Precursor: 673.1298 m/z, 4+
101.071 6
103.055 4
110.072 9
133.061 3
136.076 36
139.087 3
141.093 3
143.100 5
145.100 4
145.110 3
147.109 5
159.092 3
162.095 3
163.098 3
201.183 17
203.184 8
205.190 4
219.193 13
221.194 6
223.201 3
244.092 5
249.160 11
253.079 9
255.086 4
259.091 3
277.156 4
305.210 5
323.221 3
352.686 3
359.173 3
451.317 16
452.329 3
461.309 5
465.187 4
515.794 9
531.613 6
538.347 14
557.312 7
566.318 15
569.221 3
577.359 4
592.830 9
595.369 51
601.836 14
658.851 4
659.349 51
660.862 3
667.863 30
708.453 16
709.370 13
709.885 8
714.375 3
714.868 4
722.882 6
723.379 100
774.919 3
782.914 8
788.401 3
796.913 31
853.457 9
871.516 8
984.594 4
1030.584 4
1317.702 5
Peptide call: [iTRAQ8plex]-RPELTETADQFILYLGSK[iTRAQ8plex] - 99%
Elemental formula: C108[13C]14H197N29[15N]2O36; Calculated monoisotopic mass: 2688.4948 Da; Error: -1.7 ppm; Share of listed intensity explained: 68%; From protein: Laminin subunit alpha-4 (LAMA4, Q16363); Protein positions: 871-888; Observed mass: 2688.490 Da
Peak identities:
451.317,y1
538.347,y2
595.369,y3
708.453,y4
871.516,y5
984.594,y6
461.309,b1
1030.584,b6
515.794,b6 2+
566.318,b7 2+
601.836,b8 2+
1317.702,b9
659.349,b9 2+
723.379,b10 2+
796.913,b11 2+
853.457,b12 2+
577.359,y3-H2O
557.312,b7-H2O 2+
592.830,b8-H2O 2+
714.375,b10-H2O 2+
714.868,b10-NH3 2+
788.401,b11-NH3 2+
244.092,int(DQ)
249.160,int(LY-CO)
277.156,int(LY)
101.071,Q immonium
136.076,Y immonium
305.210,whole tag

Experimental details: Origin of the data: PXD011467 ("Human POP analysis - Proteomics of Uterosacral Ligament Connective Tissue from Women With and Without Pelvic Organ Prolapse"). The sample originates from Homo sapiens. Protease for the digest: trypsin. Mass spectrometer used: Q Exactive.